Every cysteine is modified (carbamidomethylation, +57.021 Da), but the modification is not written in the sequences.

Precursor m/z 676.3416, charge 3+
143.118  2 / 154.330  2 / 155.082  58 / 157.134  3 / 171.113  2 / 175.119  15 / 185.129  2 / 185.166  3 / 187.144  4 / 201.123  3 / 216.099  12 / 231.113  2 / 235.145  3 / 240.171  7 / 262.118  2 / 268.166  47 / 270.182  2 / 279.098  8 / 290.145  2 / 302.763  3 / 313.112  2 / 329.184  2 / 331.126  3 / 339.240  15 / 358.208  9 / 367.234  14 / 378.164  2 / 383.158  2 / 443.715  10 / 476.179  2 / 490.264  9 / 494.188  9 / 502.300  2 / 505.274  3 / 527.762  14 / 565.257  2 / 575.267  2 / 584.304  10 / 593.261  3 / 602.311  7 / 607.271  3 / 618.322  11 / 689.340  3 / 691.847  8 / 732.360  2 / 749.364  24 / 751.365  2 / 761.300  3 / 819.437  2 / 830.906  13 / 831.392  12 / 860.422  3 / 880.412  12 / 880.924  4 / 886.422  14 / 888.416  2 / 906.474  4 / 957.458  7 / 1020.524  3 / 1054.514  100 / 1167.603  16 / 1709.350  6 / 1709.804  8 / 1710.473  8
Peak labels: 1054.514 y9+, 155.082 b2+, 268.166 b3+, 749.364 y6+, 1167.603 y10+, 175.119 y1+, 339.240 a4+, 367.234 b4+, 527.762 y9++, 886.422 y7+, 216.099 int SQ, 618.322 y5+, 443.715 y7++, 584.304 y10++, 490.264 y4+, 494.188 int YDSQ, 279.098 int YD, 691.847 y12++, 957.458 y8+, 240.171 a3+, 201.123 int SI, 331.126 int DSQ, 860.422 b8+, 732.360 b7+, 329.184 int SQL, 290.145 y2+, 313.112 int DSQ-H2O, 378.164 int VYD, 171.113 int GI, 143.118 int GI-CO, 565.257 int PAHMQ, 270.182 int GIV
Candidate peptides:
  PGIVYDSQLPAHMQSIDR, 99%
Chemical formula: C88H139N25O28S
Intensity explained: 75%
Order not fixed by the main ion series: P1-G2, Y5-D6, S15-I16

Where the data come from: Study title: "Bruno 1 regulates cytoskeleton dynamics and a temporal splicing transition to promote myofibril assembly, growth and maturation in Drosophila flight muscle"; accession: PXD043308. Source organism: Drosophila melanogaster. Conditions of this sample: material: flight muscle. The sample was digested using trypsin. The spectra come from Q Exactive HF, and fragmentation was by HCD.